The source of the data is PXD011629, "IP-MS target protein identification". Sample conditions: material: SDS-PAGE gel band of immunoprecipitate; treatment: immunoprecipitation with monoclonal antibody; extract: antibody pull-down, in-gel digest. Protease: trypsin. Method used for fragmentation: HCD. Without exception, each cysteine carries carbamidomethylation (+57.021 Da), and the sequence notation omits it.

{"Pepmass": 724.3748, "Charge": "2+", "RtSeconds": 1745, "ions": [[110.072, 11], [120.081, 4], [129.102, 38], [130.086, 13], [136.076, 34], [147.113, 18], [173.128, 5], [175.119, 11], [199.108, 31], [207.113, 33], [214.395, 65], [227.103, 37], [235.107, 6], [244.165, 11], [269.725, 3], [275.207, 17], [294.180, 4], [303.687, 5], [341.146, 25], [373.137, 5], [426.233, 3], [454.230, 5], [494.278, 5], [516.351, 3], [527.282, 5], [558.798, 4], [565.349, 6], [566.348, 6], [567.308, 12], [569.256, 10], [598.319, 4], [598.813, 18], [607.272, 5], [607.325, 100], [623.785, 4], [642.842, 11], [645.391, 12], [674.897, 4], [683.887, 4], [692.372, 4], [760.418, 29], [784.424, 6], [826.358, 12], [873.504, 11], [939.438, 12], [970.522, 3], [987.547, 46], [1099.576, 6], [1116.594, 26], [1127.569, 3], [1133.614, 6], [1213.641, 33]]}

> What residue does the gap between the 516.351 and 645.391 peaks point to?
The residue mass of glutamate (E) is 129.043, which matches the gap of 129.040.

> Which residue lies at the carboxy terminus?
That is lysine (K).

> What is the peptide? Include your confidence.
1. YAPENLDEQIKK (prob. 99%)

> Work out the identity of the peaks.
y1-H2O (129.102), y1-NH3 (130.086), imm(Y) (136.076), y1 (147.113), internal PE-CO (199.108), a2 (207.113), internal PE (227.103), b2 (235.107), y2 (275.207), internal PEN (341.146), internal DEQ (373.137), internal PENL (454.230), y8^2+ (494.278), y4 (516.351), y9^2+ (558.798), internal PENLD (569.256), y10-H2O^2+ (598.319), y10-NH3^2+ (598.813), y10^2+ (607.325), y11^2+ (642.842), y5 (645.391), y6 (760.418), y7 (873.504), y8-NH3 (970.522), y8 (987.547), y9 (1116.594), y10 (1213.641)